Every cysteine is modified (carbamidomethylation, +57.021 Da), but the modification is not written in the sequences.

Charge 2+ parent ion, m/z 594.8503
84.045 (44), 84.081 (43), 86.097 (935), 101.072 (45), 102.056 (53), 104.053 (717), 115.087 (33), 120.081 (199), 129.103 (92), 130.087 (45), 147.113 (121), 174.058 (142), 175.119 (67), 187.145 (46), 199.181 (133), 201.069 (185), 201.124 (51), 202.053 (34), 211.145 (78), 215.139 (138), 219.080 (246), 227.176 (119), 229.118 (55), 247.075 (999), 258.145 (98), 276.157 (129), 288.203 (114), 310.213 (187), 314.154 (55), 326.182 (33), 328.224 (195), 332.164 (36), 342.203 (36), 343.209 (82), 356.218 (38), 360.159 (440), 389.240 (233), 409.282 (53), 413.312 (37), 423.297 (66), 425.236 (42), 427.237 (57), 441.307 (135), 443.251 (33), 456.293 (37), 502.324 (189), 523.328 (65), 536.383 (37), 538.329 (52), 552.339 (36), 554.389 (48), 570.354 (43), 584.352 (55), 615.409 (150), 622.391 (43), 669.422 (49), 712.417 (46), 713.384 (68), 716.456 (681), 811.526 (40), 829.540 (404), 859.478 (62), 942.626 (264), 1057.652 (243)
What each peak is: {"imm. E-H2O": 84.05, "imm. K-NH3": 84.08, "imm. L/I": 86.10, "imm. E": 102.06, "imm. M": 104.05, "y1-H2O": 129.10, "y1-NH3": 130.09, "y1": 147.11, "int(LT-CO)": 187.15, "int(LL-CO)": 199.18, "int(DL-CO)": 201.12, "int(LT)": 215.14, "a2": 219.08, "int(LL)": 227.18, "int(DL)": 229.12, "b2": 247.08, "y2-H2O": 258.15, "y2": 276.16, "int(LLT-H2O)": 310.21, "int(LLT)": 328.22, "a3": 332.16, "int(DLL)": 342.20, "int(LLE)": 356.22, "b3": 360.16, "y3": 389.24, "int(LLTL)": 441.31, "int(DLLT)": 443.25, "y4": 502.32, "y5": 615.41, "y6": 716.46, "y7-H2O": 811.53, "y7": 829.54, "y8": 942.63, "y9": 1057.65}
Leading candidate: MDLLTLLLEK (99%)
Error: +2.1 ppm; Share of listed intensity explained: 79%; Backbone bonds with an ion: 9 of 9; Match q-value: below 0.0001; Neutral mass: 1187.686 Da

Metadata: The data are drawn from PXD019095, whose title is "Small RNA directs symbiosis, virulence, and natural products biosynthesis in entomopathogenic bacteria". This one is from Photorhabdus laumondii. The proteins had been digested by trypsin. Data were collected on Q Exactive.